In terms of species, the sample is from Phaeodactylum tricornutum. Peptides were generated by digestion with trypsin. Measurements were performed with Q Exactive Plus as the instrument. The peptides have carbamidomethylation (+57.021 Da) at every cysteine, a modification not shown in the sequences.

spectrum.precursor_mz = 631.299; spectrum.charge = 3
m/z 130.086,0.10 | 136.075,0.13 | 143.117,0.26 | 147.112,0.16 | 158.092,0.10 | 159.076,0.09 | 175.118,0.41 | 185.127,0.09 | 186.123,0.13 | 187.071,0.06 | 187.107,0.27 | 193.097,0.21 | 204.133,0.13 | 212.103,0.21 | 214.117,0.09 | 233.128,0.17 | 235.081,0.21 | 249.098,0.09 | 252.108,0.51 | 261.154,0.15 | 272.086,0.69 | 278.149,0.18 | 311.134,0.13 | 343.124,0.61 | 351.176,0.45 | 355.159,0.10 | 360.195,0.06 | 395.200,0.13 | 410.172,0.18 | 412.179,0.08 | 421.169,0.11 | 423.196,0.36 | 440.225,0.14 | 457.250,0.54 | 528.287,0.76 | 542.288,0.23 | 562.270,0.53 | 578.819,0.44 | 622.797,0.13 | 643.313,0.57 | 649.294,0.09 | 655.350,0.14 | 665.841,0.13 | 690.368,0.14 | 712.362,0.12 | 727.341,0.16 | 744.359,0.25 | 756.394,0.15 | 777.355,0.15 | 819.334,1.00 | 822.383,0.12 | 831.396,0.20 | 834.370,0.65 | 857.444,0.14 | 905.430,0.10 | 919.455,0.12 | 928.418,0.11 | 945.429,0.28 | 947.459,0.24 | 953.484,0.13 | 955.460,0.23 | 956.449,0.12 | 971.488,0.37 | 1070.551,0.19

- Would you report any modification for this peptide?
  No, none.

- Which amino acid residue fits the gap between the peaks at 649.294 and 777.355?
  The peaks are 128.061 apart, matching glutamine (Q) with residue mass 128.059.

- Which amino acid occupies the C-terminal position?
  R, that is, arginine.

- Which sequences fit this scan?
  #1 DVAHPEQGINSTDAPNAR 99%

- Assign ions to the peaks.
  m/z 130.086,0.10 none | 136.075,0.13 none | 143.117,0.26 none | 147.112,0.16 none | 158.092,0.10 y1-NH3 | 159.076,0.09 none | 175.118,0.41 y1 | 185.127,0.09 none | 186.123,0.13 none | 187.071,0.06 none | 187.107,0.27 a2 | 193.097,0.21 none | 204.133,0.13 none | 212.103,0.21 b4^2+ | 214.117,0.09 none | 233.128,0.17 none | 235.081,0.21 none | 249.098,0.09 none | 252.108,0.51 none | 261.154,0.15 none | 272.086,0.69 none | 278.149,0.18 none | 311.134,0.13 none | 343.124,0.61 none | 351.176,0.45 none | 355.159,0.10 internal-PEQ | 360.195,0.06 y3 | 395.200,0.13 a4 | 410.172,0.18 none | 412.179,0.08 internal-PEQG | 421.169,0.11 none | 423.196,0.36 b4 | 440.225,0.14 y4-NH3 | 457.250,0.54 y4 | 528.287,0.76 y5 | 542.288,0.23 none | 562.270,0.53 none | 578.819,0.44 none | 622.797,0.13 none | 643.313,0.57 y6 | 649.294,0.09 b6 | 655.350,0.14 none | 665.841,0.13 none | 690.368,0.14 none | 712.362,0.12 none | 727.341,0.16 y7-NH3 | 744.359,0.25 y7 | 756.394,0.15 none | 777.355,0.15 b7 | 819.334,1.00 none | 822.383,0.12 none | 831.396,0.20 y8 | 834.370,0.65 b8 | 857.444,0.14 none | 905.430,0.10 none | 919.455,0.12 a9 | 928.418,0.11 y9-NH3 | 945.429,0.28 y9 | 947.459,0.24 b9 | 953.484,0.13 none | 955.460,0.23 none | 956.449,0.12 none | 971.488,0.37 none | 1070.551,0.19 none

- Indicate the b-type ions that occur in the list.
  b4, b6, b7, b8 and b9.

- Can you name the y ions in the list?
  y1, y3, y4, y5, y6, y7, y8 and y9.

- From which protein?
  Transmembrane protein (PTTT1_LOCUS9012, A0A8J9S1K7), residues 107 to 124.